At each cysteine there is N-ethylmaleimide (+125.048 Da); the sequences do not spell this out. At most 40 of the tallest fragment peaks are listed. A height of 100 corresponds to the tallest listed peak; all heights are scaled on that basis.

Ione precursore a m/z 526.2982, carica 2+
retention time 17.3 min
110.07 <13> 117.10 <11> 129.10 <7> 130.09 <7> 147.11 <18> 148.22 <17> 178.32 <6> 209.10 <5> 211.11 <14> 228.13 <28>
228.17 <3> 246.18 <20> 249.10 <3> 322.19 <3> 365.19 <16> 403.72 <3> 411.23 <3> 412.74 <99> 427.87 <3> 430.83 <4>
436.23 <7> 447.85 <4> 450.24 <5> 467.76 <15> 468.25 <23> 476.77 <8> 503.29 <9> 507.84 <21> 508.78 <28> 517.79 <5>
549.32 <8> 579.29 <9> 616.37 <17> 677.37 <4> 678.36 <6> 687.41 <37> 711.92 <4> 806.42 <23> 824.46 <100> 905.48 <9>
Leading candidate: VQHAIQEVK
Estimated probability: 0.99
Molecular formula: C46H78N14O14
Theoretical neutral mass: 1050.5822 Da
Matched intensity: 81%
Bond coverage: 8 of 8
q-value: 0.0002
Measured neutral mass: 1050.582 Da
Order not fixed by the main ion series: none
Peak assignments: {"immonium H": 110.07, "y1-H2O": 129.10, "y1-NH3": 130.09, "y1": 147.11, "int HA": 209.10, "b2-NH3": 211.11, "b2": 228.13, "y2-H2O": 228.17, "y2": 246.18, "int HAI": 322.19, "b3": 365.19, "b7^2": 403.72, "y7^2": 412.74, "b4": 436.23, "int QHAI": 450.24, "y8-H2O^2": 467.76, "y8-NH3^2": 468.25, "y8^2": 476.77, "y4": 503.29, "precursor-NH3^2": 517.79, "b5": 549.32, "y5": 616.37, "b6": 677.37, "y6": 687.41, "b7": 806.42, "y7": 824.46, "b8": 905.48}

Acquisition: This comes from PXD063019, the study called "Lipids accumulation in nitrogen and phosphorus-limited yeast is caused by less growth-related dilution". The study's record names Yarrowia lipolytica and Rhodotorula toruloides. Recorded for this sample: strain: IFO0880; material: cells; method: label-free data-dependent acquisition, Orbitrap Fusion Lumos. Enzymatic digestion was performed using trypsin. The spectra were recorded with HCD fragmentation.